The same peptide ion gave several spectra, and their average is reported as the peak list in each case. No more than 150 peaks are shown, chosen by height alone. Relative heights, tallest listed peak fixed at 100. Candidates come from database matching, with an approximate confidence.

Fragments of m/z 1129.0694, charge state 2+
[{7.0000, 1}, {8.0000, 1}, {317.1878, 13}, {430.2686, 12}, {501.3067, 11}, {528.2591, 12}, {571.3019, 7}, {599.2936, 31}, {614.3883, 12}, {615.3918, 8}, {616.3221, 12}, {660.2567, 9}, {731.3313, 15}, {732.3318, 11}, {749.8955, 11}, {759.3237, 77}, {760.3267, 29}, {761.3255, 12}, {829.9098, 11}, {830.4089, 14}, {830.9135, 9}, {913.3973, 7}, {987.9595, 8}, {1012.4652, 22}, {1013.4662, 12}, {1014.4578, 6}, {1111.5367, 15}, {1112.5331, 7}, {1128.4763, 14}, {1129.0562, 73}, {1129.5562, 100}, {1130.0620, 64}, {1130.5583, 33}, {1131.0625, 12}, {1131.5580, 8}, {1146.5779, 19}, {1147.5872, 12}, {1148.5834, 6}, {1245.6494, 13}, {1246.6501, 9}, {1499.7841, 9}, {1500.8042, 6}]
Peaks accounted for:
m/z 317.1878: y3
m/z 430.2686: y4
m/z 501.3067: y5
m/z 528.2591: b5
m/z 571.3019: a6
m/z 599.2936: b6
m/z 614.3883: y6
m/z 615.3918: y6 isotope
m/z 731.3313: a7
m/z 732.3318: a7 isotope
m/z 749.8955: y15 2+
m/z 759.3237: b7
m/z 760.3267: b7 isotope
m/z 761.3255: b7 2nd isotope
m/z 829.9098: y16 2+
m/z 830.4089: y16 2+ isotope
m/z 830.9135: y16 2+ 2nd isotope
m/z 913.3973: b9
m/z 1012.4652: b10
m/z 1013.4662: b10 isotope
m/z 1014.4578: b10 2nd isotope
m/z 1111.5367: b11
m/z 1112.5331: b11 isotope
m/z 1129.0562: p 2+
m/z 1129.5562: p 2+ isotope
m/z 1130.0620: p 2+ 2nd isotope
m/z 1130.5583: p 2+ 3rd isotope
m/z 1146.5779: y11
m/z 1147.5872: y11 isotope
m/z 1148.5834: y11 2nd isotope
m/z 1245.6494: y12
m/z 1246.6501: y12 isotope
Candidate: ALVEDAC(cam)PGVVSC(cam)ADVLALAAR (confidence 90%)
Chemical formula: C95H161N27O32S2 | Bonds covered: 10 of 21 | Order not shown by the fragments: A1-D5, P8-G9, S12-V16, A20-R22

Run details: Source organism: Zea mays. The technique used to fragment the peptides was CID.